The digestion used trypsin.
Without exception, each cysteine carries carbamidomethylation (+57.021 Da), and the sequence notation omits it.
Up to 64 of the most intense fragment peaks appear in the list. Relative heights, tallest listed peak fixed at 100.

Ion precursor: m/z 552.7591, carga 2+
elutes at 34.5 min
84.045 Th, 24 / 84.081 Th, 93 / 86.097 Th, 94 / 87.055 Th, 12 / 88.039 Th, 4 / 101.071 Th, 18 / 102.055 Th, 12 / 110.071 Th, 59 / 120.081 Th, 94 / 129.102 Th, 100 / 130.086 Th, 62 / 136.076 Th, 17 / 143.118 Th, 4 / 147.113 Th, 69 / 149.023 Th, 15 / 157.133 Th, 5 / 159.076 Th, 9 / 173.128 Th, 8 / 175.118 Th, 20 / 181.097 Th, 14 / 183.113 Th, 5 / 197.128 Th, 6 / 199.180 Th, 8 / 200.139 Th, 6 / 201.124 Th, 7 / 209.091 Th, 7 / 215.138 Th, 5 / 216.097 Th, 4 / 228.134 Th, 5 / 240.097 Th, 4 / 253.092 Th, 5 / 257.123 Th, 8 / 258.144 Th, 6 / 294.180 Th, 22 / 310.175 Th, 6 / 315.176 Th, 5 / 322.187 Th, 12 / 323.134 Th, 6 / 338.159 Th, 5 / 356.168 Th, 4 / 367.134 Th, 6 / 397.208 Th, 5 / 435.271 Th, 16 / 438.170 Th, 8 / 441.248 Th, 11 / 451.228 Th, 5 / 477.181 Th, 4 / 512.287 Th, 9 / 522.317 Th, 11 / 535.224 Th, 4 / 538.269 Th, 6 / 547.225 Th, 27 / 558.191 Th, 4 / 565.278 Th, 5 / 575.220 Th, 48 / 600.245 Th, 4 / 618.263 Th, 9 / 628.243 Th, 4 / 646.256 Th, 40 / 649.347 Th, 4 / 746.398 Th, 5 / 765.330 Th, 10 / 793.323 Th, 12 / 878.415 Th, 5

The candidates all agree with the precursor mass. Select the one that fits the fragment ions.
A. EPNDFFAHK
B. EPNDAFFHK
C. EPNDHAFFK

It's C: EPNDHAFFK. Matches (b and y ions) = 3 for A, 3 for B and 6 for C.

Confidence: 99%
What each peak is: 84.05 (E-H2O immonium), 84.08 (K-NH3 immonium), 87.06 (N immonium), 88.04 (D immonium), 102.06 (a1), 110.07 (H immonium), 120.08 (F immonium), 129.10 (y1-H2O), 130.09 (y1-NH3), 147.11 (y1), 209.09 (b2-H2O), 253.09 (internal DH), 294.18 (y2), 323.13 (b3-H2O), 367.13 (internal NDH), 438.17 (internal NDHA), 441.25 (y3), 512.29 (y4), 535.22 (internal PNDHA), 575.22 (b5-H2O), 646.26 (b6-H2O), 649.35 (y5), 793.32 (b7-H2O), 878.42 (y7)